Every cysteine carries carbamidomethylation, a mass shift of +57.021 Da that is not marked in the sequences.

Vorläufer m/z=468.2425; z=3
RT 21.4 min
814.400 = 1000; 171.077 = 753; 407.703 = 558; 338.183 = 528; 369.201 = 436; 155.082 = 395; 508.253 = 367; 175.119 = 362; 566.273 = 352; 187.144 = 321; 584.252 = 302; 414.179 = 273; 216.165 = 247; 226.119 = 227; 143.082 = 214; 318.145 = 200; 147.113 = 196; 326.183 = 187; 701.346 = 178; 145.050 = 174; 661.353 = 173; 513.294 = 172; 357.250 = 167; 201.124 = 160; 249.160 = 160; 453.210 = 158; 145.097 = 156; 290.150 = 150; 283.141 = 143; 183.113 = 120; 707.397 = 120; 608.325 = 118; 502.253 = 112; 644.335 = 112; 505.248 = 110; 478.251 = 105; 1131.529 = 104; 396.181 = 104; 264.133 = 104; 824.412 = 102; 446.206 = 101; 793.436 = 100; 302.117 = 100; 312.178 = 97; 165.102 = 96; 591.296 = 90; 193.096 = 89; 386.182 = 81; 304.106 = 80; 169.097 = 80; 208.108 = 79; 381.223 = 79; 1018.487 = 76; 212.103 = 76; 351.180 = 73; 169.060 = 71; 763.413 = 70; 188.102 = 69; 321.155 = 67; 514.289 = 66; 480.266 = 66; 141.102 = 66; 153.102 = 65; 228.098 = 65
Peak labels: [(175.119, "y1"), (414.179, "b5"), (1131.529, "b12"), (326.183, "y3-NH3"), (169.060, "b2-NH3"), (608.325, "b7-H2O")]
Proposed peptides:
  QGGGNLVTMTTAPR	possible

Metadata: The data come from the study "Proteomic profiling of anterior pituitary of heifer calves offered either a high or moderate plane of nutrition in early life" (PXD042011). Species sampled: Bos taurus. Recorded for this sample: material: anterior pituitary; time: 21 weeks of age. Digestion of the proteins employed trypsin. Precursors were fragmented using HCD; instrument: Q Exactive HF.